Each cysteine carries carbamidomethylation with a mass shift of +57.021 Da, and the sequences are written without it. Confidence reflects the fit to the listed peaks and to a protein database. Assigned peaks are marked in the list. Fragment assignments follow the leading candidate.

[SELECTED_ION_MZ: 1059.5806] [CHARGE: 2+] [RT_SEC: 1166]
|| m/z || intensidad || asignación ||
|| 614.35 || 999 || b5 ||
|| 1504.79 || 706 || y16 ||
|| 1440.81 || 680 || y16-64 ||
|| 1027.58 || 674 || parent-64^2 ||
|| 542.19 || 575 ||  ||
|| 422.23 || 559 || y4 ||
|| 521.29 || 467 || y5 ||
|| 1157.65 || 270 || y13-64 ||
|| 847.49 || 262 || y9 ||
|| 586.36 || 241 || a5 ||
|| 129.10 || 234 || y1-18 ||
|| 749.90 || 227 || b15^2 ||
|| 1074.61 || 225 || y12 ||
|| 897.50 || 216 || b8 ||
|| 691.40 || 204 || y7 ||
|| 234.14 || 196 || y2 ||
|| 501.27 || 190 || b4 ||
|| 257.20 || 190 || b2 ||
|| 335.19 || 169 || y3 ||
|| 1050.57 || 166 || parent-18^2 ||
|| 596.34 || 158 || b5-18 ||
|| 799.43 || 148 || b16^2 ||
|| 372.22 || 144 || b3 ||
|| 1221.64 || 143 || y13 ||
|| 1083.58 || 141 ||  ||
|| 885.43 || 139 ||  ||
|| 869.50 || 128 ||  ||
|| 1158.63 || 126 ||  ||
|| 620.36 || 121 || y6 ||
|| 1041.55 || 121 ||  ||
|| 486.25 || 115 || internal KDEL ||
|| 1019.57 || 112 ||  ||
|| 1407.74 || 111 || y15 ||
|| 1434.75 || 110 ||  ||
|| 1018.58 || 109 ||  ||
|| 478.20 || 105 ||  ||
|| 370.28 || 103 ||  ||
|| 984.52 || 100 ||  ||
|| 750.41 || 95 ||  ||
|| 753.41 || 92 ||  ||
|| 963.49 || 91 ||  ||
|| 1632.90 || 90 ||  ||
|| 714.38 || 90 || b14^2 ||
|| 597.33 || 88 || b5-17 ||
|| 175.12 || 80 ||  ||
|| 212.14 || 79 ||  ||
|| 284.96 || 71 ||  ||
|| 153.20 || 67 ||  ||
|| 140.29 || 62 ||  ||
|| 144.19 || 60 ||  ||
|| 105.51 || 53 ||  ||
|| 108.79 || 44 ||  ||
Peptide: KKDELPSVM(ox)GGLGVAVVSTSK
Confidence in the match: 0.99
Calculated mass: 2117.1402 Da
Bond coverage: 14 of 20
Order not shown by the fragments: S7-V8, G10-L12, G13-V14, S20-K21

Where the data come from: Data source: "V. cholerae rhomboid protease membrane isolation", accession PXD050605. This one is from Vibrio cholerae O1 biovar El Tor str. N16961. Recorded for this sample: strain: N16961; material: membrane fraction; fraction: gel band 10. Protein digestion was performed with trypsin. Analysis was carried out on Orbitrap Fusion Lumos.